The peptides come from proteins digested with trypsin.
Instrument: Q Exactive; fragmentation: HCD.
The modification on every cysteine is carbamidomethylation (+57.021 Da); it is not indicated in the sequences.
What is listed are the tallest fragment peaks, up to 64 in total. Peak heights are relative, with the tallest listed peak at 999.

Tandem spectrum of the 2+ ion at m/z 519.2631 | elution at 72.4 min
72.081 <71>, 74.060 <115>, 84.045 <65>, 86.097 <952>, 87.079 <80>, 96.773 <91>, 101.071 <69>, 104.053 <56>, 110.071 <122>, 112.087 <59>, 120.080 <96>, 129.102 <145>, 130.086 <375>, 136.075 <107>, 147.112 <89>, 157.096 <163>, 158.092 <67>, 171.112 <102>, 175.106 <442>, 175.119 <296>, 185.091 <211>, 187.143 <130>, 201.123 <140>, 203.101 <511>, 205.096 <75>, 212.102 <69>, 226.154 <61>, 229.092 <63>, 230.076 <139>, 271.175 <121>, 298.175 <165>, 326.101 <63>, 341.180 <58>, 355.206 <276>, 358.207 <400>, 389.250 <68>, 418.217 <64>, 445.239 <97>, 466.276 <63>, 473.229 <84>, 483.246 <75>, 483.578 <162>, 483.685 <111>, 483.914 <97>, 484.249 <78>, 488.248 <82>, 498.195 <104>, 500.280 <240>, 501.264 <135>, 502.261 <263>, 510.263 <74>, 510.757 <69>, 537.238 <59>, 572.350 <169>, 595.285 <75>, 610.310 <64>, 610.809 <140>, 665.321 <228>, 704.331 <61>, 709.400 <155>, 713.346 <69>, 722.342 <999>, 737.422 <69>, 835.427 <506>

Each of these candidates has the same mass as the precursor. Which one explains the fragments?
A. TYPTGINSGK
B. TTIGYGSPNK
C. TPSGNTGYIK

(B)
b and y ions matched to peaks: 1 for A, 9 for B and 1 for C.

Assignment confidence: 99%
Labelled peaks:
74.060 → a1
86.097 → immonium L/I
129.102 → y1-H2O
130.086 → y1-NH3
136.075 → immonium Y
147.112 → y1
171.112 → internal-IG
175.106 → a2
185.091 → b2-H2O
203.101 → b2
212.102 → internal-PN
298.175 → b3-H2O
341.180 → y3-NH3
358.207 → y3
418.217 → y8(2+)
445.239 → y4
484.249 → y5-H2O
502.261 → y5
510.263 → p-H2O(2+)
665.321 → y6
704.331 → y7-H2O
722.342 → y7
835.427 → y8